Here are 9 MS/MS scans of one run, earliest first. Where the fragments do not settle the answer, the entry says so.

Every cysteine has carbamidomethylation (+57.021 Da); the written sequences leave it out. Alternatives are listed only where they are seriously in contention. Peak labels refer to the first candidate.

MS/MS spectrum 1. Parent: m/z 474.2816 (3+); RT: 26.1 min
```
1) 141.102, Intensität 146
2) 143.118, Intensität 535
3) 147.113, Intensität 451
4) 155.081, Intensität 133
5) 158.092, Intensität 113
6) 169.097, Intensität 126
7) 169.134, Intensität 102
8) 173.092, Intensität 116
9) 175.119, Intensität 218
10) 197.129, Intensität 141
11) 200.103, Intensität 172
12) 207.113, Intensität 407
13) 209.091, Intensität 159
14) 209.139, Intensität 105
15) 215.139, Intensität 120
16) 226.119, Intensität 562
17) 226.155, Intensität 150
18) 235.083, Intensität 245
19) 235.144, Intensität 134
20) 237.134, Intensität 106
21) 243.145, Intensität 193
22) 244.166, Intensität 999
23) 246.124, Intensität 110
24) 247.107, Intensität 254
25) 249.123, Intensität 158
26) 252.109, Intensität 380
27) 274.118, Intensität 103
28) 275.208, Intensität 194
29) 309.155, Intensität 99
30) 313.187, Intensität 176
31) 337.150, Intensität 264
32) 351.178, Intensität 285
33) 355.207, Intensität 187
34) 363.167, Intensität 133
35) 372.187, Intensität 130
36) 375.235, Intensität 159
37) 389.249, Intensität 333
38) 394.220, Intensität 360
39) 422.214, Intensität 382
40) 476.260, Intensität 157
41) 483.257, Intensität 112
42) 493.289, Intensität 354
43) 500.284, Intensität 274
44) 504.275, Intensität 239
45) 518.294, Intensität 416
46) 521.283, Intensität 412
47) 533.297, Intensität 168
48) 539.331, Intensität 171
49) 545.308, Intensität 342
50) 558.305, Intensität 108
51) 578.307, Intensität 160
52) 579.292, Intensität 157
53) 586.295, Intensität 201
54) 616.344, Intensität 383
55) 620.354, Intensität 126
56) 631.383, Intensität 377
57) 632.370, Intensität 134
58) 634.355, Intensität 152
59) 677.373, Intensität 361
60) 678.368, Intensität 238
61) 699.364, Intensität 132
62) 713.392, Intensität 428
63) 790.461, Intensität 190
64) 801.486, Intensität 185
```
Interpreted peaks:
147.113 y1 +K
275.208 y2 +K
389.249 y3 +N
518.294 y4 +E
631.383 y5 +I
801.486 y7 +GL
422.214 b4
521.283 b5 +V
620.354 b6 +V
677.373 b7 +G
790.461 b8 +L
500.284 y4-H2O
143.118 a2
394.220 a4
493.289 a5
351.178 int. NHV
372.187 int. ENK
Call: GLNHVVGLIENKK
Probability: 99%
Modifications: none | Formula: C63H109N19O18 | Backbone bonds with an ion: 9 of 12

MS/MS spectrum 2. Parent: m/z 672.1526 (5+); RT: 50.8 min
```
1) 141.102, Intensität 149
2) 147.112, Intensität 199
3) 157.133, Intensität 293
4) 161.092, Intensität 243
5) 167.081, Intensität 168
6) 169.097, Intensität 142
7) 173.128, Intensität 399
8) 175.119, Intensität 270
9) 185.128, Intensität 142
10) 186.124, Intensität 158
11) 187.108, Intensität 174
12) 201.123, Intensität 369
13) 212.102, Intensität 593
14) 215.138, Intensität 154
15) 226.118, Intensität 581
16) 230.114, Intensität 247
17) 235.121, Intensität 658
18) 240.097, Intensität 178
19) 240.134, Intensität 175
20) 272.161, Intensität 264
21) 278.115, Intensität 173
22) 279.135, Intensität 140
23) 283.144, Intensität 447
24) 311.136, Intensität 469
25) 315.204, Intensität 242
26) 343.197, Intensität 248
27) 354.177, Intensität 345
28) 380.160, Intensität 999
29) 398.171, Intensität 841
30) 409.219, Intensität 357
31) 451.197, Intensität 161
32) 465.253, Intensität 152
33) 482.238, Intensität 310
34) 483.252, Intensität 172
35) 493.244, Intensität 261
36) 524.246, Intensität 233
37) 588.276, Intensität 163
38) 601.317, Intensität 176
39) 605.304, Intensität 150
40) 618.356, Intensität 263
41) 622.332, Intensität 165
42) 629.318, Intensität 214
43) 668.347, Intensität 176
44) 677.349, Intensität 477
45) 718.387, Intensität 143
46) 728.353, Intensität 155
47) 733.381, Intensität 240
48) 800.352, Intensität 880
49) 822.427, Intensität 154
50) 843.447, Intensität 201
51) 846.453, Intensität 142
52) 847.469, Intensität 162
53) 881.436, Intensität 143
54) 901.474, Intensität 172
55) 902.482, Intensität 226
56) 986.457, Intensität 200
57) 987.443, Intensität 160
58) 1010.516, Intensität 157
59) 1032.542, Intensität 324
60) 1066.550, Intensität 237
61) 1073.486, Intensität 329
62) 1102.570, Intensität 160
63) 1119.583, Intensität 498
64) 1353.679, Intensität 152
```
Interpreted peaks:
147.112 y1 +K
618.356 y6
733.381 y7 +D
846.453 y8 +L
1032.542 y9 +W
1119.583 y10 +S
1353.679 y12 +PH
677.349 y12^2
1066.550 y29^3
230.114 b3 +ASA
343.197 b4 +I
315.204 y3-NH3
212.102 b3-H2O
668.347 prec-H2O^5
226.118 int. GPA
272.161 int. SAI
354.177 int. PQQ
482.238 int. PQQQ
Call: ASAIPQQQLGPALNKEQLDPHSWLDTNAGKK picked at isotope +1
Probability: 65%
Competing matches: ASAIPQQQLGPALN(+0.98)KEQLDPHSWLDTNAGKK, probability 10%; anything else, probability 25%

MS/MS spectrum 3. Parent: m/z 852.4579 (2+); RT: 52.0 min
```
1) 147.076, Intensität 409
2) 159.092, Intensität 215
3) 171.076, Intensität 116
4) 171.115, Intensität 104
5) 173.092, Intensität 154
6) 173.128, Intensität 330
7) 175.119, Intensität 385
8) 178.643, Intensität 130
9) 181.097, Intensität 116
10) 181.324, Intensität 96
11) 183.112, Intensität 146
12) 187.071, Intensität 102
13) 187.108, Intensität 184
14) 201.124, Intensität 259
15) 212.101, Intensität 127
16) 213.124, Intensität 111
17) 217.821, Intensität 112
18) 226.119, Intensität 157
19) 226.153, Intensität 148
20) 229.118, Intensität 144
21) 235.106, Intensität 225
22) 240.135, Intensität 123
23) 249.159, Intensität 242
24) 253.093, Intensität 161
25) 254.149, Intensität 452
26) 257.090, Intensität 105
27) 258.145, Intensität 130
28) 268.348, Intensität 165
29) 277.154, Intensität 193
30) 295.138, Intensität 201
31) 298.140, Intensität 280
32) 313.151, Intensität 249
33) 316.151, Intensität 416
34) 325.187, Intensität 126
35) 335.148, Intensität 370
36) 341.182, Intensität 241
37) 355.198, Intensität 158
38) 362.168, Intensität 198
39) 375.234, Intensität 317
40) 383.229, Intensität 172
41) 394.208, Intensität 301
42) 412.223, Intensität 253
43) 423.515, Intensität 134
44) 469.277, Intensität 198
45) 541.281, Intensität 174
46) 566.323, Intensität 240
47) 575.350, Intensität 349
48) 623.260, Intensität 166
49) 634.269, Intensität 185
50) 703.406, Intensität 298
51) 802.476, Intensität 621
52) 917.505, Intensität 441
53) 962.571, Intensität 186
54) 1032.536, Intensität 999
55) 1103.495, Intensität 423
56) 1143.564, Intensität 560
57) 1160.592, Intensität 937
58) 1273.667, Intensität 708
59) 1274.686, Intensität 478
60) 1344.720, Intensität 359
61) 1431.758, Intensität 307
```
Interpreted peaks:
175.119 y1 +R
375.234 y3 +TV
575.350 y5 +SI
703.406 y6 +Q
802.476 y7 +V
917.505 y8 +D
1032.536 y9 +D
1160.592 y10 +Q
1273.667 y11 +L
1344.720 y12 +A
1431.758 y13 +S
173.092 b2 +AT
1143.564 y10-NH3
254.149 b3-H2O
341.182 b4-H2O
412.223 b5-H2O
173.128 int. TV-CO
183.112 int. TV-H2O
187.108 int. VS
201.124 int. TV
240.135 int. VSA-H2O
258.145 int. VSA
Call: ATVSALQDDVQSITVR picked at isotope +1
Probability: 90%
Modifications: none | Formula: C71H123N21O27 | Backbone bonds with an ion: 12 of 15

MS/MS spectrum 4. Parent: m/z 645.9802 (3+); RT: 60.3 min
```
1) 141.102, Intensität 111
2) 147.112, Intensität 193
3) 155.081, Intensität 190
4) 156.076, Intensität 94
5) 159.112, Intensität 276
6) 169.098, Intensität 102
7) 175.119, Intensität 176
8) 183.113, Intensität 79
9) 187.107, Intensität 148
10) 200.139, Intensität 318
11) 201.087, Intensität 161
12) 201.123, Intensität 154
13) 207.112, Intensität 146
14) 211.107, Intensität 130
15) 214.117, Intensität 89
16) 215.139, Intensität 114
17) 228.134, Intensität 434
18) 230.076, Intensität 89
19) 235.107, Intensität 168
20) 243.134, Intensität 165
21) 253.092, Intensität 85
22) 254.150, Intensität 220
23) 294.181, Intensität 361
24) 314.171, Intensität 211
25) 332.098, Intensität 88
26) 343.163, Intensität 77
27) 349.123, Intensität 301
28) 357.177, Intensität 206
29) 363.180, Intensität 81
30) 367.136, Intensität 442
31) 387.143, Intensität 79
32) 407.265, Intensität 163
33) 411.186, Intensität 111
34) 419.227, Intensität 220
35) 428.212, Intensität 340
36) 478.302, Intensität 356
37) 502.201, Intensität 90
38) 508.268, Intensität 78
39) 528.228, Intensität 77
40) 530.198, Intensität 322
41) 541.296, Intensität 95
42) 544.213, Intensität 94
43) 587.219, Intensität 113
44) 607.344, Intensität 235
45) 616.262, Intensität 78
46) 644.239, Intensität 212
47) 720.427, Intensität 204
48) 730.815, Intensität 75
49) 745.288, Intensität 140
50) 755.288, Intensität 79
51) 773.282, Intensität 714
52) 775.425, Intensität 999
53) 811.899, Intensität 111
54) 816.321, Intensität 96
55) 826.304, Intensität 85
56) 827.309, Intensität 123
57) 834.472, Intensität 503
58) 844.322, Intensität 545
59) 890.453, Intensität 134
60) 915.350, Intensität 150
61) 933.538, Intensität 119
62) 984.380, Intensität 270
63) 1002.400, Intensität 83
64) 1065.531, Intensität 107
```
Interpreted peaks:
147.112 y1 +K
294.181 y2 +F
407.265 y3 +L
478.302 y4 +A
607.344 y5 +E
720.427 y6 +L
834.472 y7 +N
933.538 y8 +V
230.076 b2 +ND
367.136 b3 +H
530.198 b4 +Y
587.219 b5 +G
644.239 b6 +G
773.282 b7 +E
387.143 b7^2
844.322 b8 +A
915.350 b9 +A
1002.400 b10 +S
349.123 b3-H2O
826.304 b8-H2O
984.380 b10-H2O
502.201 a4
745.288 a7
816.321 a8
159.112 int. SV-CO
169.098 int. SV-H2O
187.107 int. SV
200.139 int. NL-CO
201.087 int. EA
214.117 int. VN
215.139 int. LE-CO
228.134 int. NL
243.134 int. LE
253.092 int. DH
314.171 int. LEA
357.177 int. NLE
428.212 int. NLEA
827.309 b8-H2O M+1
Call: NDHYGGEAASVNLEALFK picked at isotope +1
Probability: 99%
Modifications: none | Formula: C85H127N23O29 | Backbone bonds with an ion: 16 of 17

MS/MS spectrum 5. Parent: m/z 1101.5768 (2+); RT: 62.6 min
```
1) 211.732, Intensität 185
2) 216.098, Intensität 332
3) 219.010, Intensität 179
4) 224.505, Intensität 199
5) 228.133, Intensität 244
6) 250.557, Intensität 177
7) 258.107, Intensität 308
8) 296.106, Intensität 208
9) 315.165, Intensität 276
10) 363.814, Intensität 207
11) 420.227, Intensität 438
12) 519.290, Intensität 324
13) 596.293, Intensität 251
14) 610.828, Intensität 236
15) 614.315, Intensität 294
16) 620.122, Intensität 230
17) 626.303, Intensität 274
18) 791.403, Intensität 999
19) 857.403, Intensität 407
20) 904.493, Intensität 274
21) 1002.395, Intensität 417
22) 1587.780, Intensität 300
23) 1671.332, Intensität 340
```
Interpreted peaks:
420.227 y3 +SWK
519.290 y4 +V
791.403 y7 +GSQ
904.493 y8 +I
258.107 b3 +AGE
315.165 int. SQV
Call: AGESQVLSEQGVIIGSQVSWK
Probability: 90%
Modifications: none | Formula: C96H156N26O33 | Backbone bonds with an ion: 5 of 20

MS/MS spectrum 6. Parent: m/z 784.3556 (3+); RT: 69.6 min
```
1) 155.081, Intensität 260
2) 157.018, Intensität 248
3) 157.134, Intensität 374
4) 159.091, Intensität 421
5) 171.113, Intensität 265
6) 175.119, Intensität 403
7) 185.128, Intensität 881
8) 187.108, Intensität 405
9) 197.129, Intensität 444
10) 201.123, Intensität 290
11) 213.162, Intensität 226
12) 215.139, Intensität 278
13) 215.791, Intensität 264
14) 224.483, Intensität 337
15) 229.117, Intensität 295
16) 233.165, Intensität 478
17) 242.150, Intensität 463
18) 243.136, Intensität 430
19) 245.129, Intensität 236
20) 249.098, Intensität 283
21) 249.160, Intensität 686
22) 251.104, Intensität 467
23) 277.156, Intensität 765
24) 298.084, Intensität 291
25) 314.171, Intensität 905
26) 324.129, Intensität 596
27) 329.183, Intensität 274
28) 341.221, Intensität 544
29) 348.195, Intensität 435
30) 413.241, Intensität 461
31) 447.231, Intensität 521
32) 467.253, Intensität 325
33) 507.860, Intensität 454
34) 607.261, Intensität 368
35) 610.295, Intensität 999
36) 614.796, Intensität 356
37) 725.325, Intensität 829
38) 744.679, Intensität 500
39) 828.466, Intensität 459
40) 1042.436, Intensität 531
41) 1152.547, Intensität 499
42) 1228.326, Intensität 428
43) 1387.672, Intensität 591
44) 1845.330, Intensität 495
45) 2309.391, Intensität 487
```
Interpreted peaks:
175.119 y1 +R
447.231 y5
610.295 y6 +Y
725.325 y7 +D
1042.436 y10 +GME
277.156 b2 +YL
348.195 b3 +A
249.160 a2
242.150 int. AIG
341.221 int. AIGV
Call: YLAIGVCPGFETGMEDYSGAGR picked at isotope +1
Probability: 90%
Modifications: only the fixed ones | Formula: C102H152N26O34S2 | Backbone bonds with an ion: 7 of 21

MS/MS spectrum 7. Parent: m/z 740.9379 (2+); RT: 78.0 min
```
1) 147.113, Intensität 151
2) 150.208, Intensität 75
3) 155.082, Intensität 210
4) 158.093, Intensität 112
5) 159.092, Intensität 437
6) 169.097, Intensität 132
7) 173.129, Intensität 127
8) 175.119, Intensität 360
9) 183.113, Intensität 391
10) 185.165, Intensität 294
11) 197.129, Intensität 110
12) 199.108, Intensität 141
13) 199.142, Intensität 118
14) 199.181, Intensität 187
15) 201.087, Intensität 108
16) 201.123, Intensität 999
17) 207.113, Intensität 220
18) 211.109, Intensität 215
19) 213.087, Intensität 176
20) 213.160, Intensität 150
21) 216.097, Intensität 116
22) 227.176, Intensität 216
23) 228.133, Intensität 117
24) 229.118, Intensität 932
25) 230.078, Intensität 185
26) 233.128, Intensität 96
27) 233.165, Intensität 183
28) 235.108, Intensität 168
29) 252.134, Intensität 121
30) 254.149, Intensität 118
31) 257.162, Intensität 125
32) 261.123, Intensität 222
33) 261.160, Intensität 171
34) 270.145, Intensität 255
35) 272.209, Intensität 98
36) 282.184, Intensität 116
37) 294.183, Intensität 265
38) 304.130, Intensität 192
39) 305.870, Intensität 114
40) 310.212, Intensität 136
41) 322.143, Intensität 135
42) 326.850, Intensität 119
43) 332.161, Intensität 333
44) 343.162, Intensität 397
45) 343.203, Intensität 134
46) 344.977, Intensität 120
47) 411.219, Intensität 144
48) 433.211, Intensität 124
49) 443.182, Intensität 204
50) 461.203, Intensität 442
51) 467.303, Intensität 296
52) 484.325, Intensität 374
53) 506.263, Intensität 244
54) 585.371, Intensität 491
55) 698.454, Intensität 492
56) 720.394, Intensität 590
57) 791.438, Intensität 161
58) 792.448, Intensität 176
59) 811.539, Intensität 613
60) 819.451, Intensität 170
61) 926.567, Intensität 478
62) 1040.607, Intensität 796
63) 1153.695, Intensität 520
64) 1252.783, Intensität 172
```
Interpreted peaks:
175.119 y1 +R
484.325 y4 +PLV
585.371 y5 +T
698.454 y6 +I
811.539 y7 +L
926.567 y8 +D
1040.607 y9 +N
1153.695 y10 +L
229.118 b2 +EV
158.093 y1-NH3
257.162 y2-NH3
467.303 y4-NH3
211.109 b2-H2O
201.123 a2
185.165 int. VL-CO
199.108 int. TP
199.181 int. LI-CO
213.160 int. VL
227.176 int. LI
228.133 int. LN
230.078 int. ND
310.212 int. PLV
343.162 int. LND
Call: EVVLNDLITPLVR
Probability: 99%
Modifications: none | Formula: C67H117N17O20 | Backbone bonds with an ion: 9 of 12

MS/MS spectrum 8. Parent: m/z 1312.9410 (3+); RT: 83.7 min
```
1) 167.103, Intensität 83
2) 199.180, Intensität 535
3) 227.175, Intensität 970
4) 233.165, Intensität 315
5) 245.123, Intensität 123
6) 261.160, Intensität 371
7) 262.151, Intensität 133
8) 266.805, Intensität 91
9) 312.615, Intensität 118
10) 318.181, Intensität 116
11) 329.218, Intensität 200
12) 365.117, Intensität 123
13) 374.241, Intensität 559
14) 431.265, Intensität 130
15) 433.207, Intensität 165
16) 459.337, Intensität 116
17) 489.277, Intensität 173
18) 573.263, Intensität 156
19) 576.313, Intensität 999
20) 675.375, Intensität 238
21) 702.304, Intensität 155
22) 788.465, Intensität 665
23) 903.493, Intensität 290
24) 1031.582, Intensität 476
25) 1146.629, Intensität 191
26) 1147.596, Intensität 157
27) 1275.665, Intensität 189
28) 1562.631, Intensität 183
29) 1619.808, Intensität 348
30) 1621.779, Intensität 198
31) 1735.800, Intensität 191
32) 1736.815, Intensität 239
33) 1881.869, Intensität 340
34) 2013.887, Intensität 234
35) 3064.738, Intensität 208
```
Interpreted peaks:
262.151 y2 +SR
489.277 y4 +QV
576.313 y5 +S
675.375 y6 +V
788.465 y7 +L
903.493 y8 +D
1031.582 y9 +K
1146.629 y10 +D
1275.665 y11 +E
1619.808 y14 +NTE
1881.869 y16 +FD
227.175 b2 +II
374.241 b3 +F
245.123 y2-NH3
199.180 a2
233.165 int. IF-CO
261.160 int. IF
318.181 int. FLG
431.265 int. IFLG
433.207 int. FLGD
Call: IIFLGDGTEVLTDSDDTEMFDNTEEDKDLVSQVSR picked at isotope +3
Probability: 75%
Competing matches: IIFLGDGTEVLTDSDDTEMFDN(+0.98)TEEDKDLVSQVSR picked at isotope +2, probability 15%

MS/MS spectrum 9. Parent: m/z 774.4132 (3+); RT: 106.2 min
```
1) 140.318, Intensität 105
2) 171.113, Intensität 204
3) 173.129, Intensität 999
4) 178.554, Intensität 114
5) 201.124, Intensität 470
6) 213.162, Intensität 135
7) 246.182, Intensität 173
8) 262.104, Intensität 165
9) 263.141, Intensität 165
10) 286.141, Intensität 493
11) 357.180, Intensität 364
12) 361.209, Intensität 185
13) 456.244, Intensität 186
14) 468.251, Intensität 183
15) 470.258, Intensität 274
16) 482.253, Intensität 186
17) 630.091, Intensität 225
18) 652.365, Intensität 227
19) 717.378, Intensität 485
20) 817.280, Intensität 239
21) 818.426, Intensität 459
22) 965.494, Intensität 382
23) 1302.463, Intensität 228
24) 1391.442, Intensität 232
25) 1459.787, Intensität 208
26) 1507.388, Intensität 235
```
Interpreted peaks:
246.182 y2 +VK
361.209 y3 +D
717.378 y6 +NEL
818.426 y7 +T
965.494 y8 +F
201.124 b2 +SI
468.251 b5-H2O
652.365 b7-H2O
173.129 a2
171.113 int. LG
213.162 int. VL
286.141 int. LGD
Call: SILGDLAVLTN(+0.98)GTVFTNELDVK picked at isotope +1
Probability: 90%
Modifications: deamidation on N11 | Formula: C103H170N24O36 | Backbone bonds with an ion: 6 of 21

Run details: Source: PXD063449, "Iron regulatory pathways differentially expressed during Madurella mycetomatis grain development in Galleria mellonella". Source species: Madurella mycetomatis. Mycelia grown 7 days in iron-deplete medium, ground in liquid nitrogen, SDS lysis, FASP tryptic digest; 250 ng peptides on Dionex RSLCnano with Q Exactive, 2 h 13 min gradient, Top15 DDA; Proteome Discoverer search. Conditions of this sample: strain: MM55; material: mycelia; treatment: iron limitation; time: 7 days; medium: iron-deplete yeast nitrogen base with glucose and glutamine, pH 6.5; extract: SDS lysate, FASP tryptic digest. Protein digestion was performed with trypsin. Instrument: Q Exactive (fragmentation by HCD).